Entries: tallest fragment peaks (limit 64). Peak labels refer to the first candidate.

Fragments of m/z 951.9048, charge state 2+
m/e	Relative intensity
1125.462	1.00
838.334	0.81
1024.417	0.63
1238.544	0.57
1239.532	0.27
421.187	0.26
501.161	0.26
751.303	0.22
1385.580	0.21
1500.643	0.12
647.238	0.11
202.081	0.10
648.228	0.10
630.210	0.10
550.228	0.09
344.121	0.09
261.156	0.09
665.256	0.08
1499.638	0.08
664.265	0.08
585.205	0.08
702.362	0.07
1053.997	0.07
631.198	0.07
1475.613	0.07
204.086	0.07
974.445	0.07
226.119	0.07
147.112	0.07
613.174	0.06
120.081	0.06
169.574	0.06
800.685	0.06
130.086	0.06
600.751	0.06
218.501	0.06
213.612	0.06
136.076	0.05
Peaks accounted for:
1125.462: y9
838.334: y7
1024.417: y8
1238.544: y10
1239.532: b11
421.187: y3
501.161: b5-NH3
751.303: y6
1500.643: y12
647.238: b6-H2O
202.081: int(SN)
648.228: b6-NH3
550.228: y4
344.121: int(NNN(deam))
261.156: y2
665.256: b6
664.265: y5
147.112: y1
120.081: immonium F
130.086: y1-NH3
Rank 1: SSNNN(deam)FLTWSSNEC(cam)NK
Reliability: 0.45
Alternative assignments: SSN(deam)NNFLTWSSNEC(cam)NK (prob. 0.35); SSNN(deam)NFLTWSSNEC(cam)NK (prob. 0.15)
Localization is not certain.
Protein's organism: Homo sapiens
Measured neutral mass: 1901.795 Da

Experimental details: The sample was taken from Homo sapiens. Experimental condition: material: colorectal tissue, microdissected cells (FFPE); clinical group: adenoma. Fragment ions were generated by HCD.